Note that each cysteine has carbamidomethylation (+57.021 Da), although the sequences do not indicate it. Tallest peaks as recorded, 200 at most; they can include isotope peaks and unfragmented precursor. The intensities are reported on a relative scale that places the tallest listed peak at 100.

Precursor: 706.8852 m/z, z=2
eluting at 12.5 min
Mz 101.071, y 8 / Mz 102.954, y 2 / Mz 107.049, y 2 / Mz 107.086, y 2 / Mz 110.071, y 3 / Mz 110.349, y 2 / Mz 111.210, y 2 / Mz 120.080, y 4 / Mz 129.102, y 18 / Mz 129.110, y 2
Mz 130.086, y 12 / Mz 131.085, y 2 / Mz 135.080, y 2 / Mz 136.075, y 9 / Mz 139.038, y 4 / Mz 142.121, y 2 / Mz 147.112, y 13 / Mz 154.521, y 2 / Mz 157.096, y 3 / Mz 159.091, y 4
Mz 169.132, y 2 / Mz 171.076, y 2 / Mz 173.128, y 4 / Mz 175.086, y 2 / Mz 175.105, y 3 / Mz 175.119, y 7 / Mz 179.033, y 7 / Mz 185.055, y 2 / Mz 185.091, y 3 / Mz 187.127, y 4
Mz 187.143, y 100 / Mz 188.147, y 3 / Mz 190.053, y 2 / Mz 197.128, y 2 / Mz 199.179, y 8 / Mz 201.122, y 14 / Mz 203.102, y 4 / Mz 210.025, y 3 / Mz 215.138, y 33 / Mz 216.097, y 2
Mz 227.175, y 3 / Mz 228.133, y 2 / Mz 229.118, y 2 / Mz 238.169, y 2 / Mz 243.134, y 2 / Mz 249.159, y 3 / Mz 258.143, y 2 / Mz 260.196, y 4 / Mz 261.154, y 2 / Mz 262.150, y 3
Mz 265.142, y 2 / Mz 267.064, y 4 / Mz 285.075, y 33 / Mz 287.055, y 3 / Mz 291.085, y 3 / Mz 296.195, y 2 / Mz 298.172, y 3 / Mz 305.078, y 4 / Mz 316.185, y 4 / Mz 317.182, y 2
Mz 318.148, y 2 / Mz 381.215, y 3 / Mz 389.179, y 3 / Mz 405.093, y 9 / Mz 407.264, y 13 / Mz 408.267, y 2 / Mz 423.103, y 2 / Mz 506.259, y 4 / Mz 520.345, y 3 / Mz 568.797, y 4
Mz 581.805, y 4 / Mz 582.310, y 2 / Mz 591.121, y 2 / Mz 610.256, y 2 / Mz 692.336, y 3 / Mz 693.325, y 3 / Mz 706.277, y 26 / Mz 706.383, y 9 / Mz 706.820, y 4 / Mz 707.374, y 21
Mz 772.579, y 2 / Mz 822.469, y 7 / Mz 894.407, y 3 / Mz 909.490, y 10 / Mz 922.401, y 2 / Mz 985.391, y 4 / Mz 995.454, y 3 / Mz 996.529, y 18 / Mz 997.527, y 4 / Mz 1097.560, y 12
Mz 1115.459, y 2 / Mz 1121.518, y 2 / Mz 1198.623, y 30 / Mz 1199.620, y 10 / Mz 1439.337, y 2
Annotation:
| m/z | ion |
|---|---|
| 147.112 | y1 |
| 260.196 | y2 |
| 407.264 | y3 |
| 520.345 | y4 |
| 822.469 | y7 |
| 909.490 | y8 |
| 996.529 | y9 |
| 1198.623 | y11 |
| 215.138 | b2 |
| 316.185 | b3 |
| 129.102 | y1-H2O |
| 130.086 | y1-NH3 |
| 197.128 | b2-H2O |
| 298.172 | b3-H2O |
| 187.143 | a2 |
| 175.105 | int TT-CO |
| 185.091 | int TT-H2O |
| 203.102 | int TT |
| 216.097 | int NT |
| 120.080 | imm(F) |
| 188.147 | a2 isotope |
| 408.267 | y3 isotope |
| 997.527 | y9 isotope |
| 1199.620 | y11 isotope |
Best match: TITTSSSNTIFLK, 99%
Modifications: none; Formula: C62H105N15O22; Matched intensity: 49%; Bonds covered: 9 of 12; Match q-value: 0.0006; Protein's organism: Dictyostelium discoideum; Measured neutral mass: 1411.756 Da; Order taken from the database: T1-I2, S7-T9

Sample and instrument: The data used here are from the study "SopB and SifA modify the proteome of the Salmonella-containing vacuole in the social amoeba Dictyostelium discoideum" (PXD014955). The study covers Dictyostelium discoideum and Salmonella enterica subsp. enterica serovar Typhimurium str. 14028S. Vacuole-enriched fractions run on NuPAGE 4-12% gel, each lane cut into 10 slices, reduced, alkylated, in-gel trypsin digestion, C18 desalting; nano-LC (EASY-nLC 1000, 15 cm C18, 30 min gradient) on Q Exactive Plus, DDA top-10 HCD. The proteins had been digested by trypsin. Fragmentation was carried out by HCD.